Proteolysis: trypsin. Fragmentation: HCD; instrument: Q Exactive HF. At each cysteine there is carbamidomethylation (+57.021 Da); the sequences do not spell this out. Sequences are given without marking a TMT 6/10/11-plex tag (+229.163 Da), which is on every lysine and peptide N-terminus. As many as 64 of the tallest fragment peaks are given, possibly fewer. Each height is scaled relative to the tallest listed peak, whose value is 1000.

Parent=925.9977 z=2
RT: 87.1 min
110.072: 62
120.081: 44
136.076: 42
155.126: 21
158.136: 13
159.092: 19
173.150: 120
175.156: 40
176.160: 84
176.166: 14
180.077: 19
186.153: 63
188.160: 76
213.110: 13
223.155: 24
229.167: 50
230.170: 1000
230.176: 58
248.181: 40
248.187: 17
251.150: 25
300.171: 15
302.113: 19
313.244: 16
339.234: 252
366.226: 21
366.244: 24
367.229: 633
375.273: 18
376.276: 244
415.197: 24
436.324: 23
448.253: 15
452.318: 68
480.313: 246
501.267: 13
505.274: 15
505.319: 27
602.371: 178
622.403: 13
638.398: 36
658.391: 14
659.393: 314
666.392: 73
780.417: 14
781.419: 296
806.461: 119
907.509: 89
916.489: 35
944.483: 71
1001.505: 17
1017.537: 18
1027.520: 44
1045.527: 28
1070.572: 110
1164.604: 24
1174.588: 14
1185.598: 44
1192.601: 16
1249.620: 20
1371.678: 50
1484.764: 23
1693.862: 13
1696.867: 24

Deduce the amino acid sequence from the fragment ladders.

The uncharged mass of the precursor at m/z 925.9977 (2+) is 1849.981 Da.

y series read C-terminus first; origin at water plus a proton (19.018):
y1 376.276: +357.258 = K(+229.16)
y2 505.319: +129.043 = E
y3 602.371: +97.052 = P
y4 659.393: +57.022 = G
y5 806.461: +147.068 = F
y6 907.509: +101.048 = T
y7 1070.572: +163.063 = Y
y8 1185.598: +115.026 = D
y9 1371.678: +186.080 = W
y10 1484.764: +113.086 = L/I
Spacing between the final y ion and MH+: 366.22 = H with the terminal +229.16

b ions: N-terminus first, starting mass one proton (1.007):
b1 367.229: +366.222 = H with the terminal +229.16
b2 480.313: +113.084 = L/I
b3 666.392: +186.079 = W
b4 781.419: +115.027 = D
b5 944.483: +163.064 = Y
b6 1045.527: +101.044 = T
b7 1192.601: +147.074 = F
b8 1249.620: +57.019 = G
Step from the last b ion to MH+ less water: 583.36 = residues not identified by this step

The match is the peptide HLWDYTFGPEK. Its calculated mass is 1849.977 Da. These steps cannot tell L from I.

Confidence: very strong, 99%
Fragment assignments: H immonium at 110.072; F immonium at 120.081; Y immonium at 136.076; W immonium at 159.092; intact tag at 230.170; int LW at 300.171; int WD at 302.113; a1 at 339.234; b1 at 367.229; y1 at 376.276; int LWD at 415.197; a2 at 452.318; b2 at 480.313; y2 at 505.319; y3 at 602.371; a3 at 638.398; y4 at 659.393; b3 at 666.392; b4 at 781.419; y5 at 806.461; y6 at 907.509; a5 at 916.489; b5 at 944.483; a6 at 1017.537; b6-H2O at 1027.520; b6 at 1045.527; y7 at 1070.572; a7 at 1164.604; b7-H2O at 1174.588; y8 at 1185.598; b7 at 1192.601; b8 at 1249.620; y9 at 1371.678; y10 at 1484.764